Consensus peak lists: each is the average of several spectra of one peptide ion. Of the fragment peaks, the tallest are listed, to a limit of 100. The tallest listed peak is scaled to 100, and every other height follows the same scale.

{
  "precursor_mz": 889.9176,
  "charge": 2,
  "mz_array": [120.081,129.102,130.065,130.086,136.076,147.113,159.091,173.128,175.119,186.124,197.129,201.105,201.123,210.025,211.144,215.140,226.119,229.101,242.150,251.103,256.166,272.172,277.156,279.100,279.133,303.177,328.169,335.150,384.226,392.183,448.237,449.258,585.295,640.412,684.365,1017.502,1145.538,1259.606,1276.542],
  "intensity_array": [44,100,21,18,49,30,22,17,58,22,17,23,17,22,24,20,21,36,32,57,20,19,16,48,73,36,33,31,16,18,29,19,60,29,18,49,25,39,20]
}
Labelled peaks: y1 +R = 175.119; y2 +C[Carbamidomethyl] = 335.150; y3 +I = 448.237; y4 +H = 585.295; y5 +V = 684.365; y8 +EGF = 1017.502; y9 +Q = 1145.538; y10 +N = 1259.606; b2 +N[Deamidated]Y = 279.100; b3 +L = 392.183; a2 = 251.103; internal LQ = 242.150; internal YL = 277.156; immonium F = 120.081; immonium Y = 136.076
Assignment: N[Deamidated]YLQNQEGFVHIC[Carbamidomethyl]R, probability 99%
Formula: C77H115N23O24S
Cleavages seen: 10 of 13
From protein: Homoserine kinase (thrB, P00547)
Order not fixed by the main ion series: N1-Y2, E7-F9

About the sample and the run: The material is from Escherichia coli. Fragmented using HCD.